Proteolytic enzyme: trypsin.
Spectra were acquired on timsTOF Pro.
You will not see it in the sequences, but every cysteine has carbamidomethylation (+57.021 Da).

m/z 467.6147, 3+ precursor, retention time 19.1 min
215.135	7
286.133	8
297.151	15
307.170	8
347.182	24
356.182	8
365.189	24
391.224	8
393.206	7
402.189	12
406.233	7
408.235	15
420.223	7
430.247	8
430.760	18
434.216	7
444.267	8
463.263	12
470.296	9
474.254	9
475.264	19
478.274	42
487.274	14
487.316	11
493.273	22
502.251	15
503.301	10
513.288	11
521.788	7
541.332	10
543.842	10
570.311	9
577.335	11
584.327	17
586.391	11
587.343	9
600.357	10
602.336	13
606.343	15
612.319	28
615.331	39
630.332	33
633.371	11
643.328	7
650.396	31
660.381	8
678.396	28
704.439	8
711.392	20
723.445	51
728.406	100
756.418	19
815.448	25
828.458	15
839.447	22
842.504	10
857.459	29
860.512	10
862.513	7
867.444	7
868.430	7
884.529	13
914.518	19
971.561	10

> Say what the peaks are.
723.445,y6+
478.274,internal HVQL
650.396,a6+
678.396,b6+
815.448,b7+
365.189,internal HVQ
493.273,internal ELLH
914.518,b8+
430.760,y7++
297.151,b3-H2O+
408.235,b7++
502.251,internal HHVQ
487.274,internal LHHV
586.391,y5+
513.288,b9-NH3++
487.316,y4+
541.332,b5+
860.512,y7+
543.842,y9++
470.296,y4-NH3+
660.381,b6-H2O+
521.788,b9++

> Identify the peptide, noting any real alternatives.
GKELLHHVQLVK (secure)

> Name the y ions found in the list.
y4, y5, y6, y7 and y9.